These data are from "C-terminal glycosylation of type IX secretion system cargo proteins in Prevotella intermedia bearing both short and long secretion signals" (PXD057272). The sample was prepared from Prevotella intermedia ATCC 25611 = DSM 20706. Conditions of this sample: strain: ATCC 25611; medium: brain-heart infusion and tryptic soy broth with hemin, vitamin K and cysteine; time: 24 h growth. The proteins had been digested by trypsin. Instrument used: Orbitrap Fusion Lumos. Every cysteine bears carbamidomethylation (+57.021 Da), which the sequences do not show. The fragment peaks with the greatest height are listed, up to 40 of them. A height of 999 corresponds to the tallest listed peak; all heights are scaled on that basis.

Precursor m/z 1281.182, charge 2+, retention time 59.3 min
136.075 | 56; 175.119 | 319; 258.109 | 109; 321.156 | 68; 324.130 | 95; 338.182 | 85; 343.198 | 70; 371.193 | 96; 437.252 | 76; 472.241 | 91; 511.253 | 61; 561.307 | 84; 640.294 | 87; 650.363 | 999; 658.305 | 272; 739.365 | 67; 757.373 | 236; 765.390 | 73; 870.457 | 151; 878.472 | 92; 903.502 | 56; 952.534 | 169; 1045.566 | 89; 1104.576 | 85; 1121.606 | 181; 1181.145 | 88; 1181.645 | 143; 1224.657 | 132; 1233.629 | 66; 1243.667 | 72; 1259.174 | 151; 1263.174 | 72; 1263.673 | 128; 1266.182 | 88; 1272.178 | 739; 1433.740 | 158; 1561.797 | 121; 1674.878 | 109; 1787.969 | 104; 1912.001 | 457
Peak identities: y1 = 175.119 | y2 = 338.182 | y3 = 437.252 | y5 = 650.363 | y6 = 765.390 | y7 = 878.472 | y9 = 1121.606 | y16++ = 952.534 | y18++ = 1045.566 | y21++ = 1181.145 | y22++ = 1224.657 | b3 = 258.109 | b4 = 371.193 | b5 = 472.241 | b7 = 658.305 | b8 = 757.373 | b9 = 870.457 | b18 = 1912.001 | y2-NH3 = 321.156 | y9-NH3 = 1104.576 | y10-NH3 = 1233.629 | y12-NH3 = 1433.740 | y13-NH3 = 1561.797 | y14-NH3 = 1674.878 | y15-NH3 = 1787.969 | b6-H2O = 511.253 | b7-H2O = 640.294 | b8-H2O = 739.365 | a4 = 343.198 | prec-H2O++ = 1272.178 | Y immonium = 136.075 | y21++ M+1 = 1181.645
Top hit: [Acetyl]-ASGITGEVLLQSLESRLDNVVYR
Conf.: 85%
Alternative assignments: n/a
Mods: acetylation on the N-terminus
Calculated monoisotopic mass: 2560.3497 Da
Intensity explained: 88%
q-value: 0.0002
Source protein: Small ribosomal subunit protein uS4 (rpsD, A0A0H5BM77)
Taxon: Prevotella intermedia